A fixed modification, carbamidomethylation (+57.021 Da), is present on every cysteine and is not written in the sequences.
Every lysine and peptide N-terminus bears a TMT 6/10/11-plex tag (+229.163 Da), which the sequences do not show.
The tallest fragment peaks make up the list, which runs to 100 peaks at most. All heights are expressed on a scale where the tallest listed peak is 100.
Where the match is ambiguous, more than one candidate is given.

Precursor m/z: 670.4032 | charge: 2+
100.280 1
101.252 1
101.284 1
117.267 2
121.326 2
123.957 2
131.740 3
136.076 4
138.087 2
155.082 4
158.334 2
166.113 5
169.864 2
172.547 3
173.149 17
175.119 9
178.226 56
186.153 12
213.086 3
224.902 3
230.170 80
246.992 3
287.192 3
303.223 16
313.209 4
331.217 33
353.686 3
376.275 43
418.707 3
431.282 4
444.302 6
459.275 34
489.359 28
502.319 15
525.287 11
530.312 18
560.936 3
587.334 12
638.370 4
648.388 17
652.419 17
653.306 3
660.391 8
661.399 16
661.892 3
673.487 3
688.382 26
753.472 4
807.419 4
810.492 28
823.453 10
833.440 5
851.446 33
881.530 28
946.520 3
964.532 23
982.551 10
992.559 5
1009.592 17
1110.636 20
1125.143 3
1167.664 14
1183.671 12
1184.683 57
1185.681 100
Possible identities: {"TQAGTYIK": "99%"}
Mods: only the fixed ones | Molecular formula: C55[13C]8H104N12[15N]2O17 | Error: +0.4 ppm | Share of listed intensity explained: 55% | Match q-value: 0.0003 | Precursor neutral mass: 1338.792 Da
Fragment ions:
136.076 → immonium Y
230.170 → cleaved tag
303.223 → a1
331.217 → b1
376.275 → y1
431.282 → a2
459.275 → b2
489.359 → y2
502.319 → a3
530.312 → b3
587.334 → b4
652.419 → y3
660.391 → a5
661.399 → parent-H2O²⁺
661.892 → parent-NH3²⁺
688.382 → b5
753.472 → y4
810.492 → y5
823.453 → a6
833.440 → b6-H2O
851.446 → b6
881.530 → y6
946.520 → b7-H2O
964.532 → b7
992.559 → y7-NH3
1009.592 → y7

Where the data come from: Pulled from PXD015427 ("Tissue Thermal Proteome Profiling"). The sample originates from Rattus norvegicus. Thermal proteome profiling is applied to tissues from animals dosed with the histone deacetylase inhibitor panobinostat, and to whole blood, to map proteome-wide thermal stability and organ-specific target and off-target engagement. Samples heated across a temperature range are multiplexed with TMT10 labels, so each run holds several temperature points. Cleaved with trypsin. The measurements used Q Exactive as the mass spectrometer and HCD for fragmentation.